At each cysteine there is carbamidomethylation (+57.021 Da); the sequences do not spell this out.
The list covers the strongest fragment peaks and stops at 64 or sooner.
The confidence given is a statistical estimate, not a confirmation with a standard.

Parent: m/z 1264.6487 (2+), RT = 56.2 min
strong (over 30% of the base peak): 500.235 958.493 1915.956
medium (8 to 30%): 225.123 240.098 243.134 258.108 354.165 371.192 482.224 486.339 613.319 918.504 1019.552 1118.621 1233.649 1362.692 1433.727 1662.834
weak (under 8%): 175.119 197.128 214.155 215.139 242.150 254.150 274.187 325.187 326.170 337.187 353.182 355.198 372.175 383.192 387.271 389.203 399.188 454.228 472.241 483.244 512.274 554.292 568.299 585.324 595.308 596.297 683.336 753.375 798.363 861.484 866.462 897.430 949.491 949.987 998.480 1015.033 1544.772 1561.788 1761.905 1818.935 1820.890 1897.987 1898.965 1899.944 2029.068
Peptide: EIEQIPGVTQAEDVTGPYDVIVR
Conf.: 99%
Formula: C111H178N28O39
Calculated mass: 2527.2806 Da
Precursor neutral mass: 2527.283 Da
Residues whose order the peaks leave open: E1-I2, P17-D19
Fragment annotation: 175.119 y1; 214.155 QI-CO internal; 215.139 a2; 225.123 b2-H2O; 240.098 EQ-H2O internal; 242.150 QI internal; 243.134 b2; 254.150 PGV internal; 258.108 EQ internal; 274.187 y2; 353.182 IEQ-H2O internal; 354.165 b3-H2O; 355.198 PGVT internal; 371.192 IEQ internal; 372.175 b3; 387.271 y3; 472.241 a4; 482.224 b4-H2O; 486.339 y4; 500.235 b4; 554.292 PGVTQA internal; 585.324 a5; 595.308 b5-H2O; 596.297 b5-NH3; 613.319 b5; 861.484 y7; 866.462 b8; 918.504 y8; 949.491 b9-H2O; 949.987 y18-NH3^2+; 958.493 y18^2+; 1015.033 y19^2+; 1019.552 y9; 1118.621 y10; 1233.649 y11; 1362.692 y12; 1433.727 y13; 1544.772 y14-NH3; 1561.788 y14; 1662.834 y15; 1761.905 y16; 1818.935 y17; 1898.965 y18-NH3; 2029.068 y19

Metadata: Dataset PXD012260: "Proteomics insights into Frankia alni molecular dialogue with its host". Origin (species): Frankia alni ACN14a. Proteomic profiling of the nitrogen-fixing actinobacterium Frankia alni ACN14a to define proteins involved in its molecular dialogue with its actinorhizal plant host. Recorded for this sample: strain: ACN14a. Proteins were cut into peptides with trypsin. Instrument of acquisition: Q Exactive.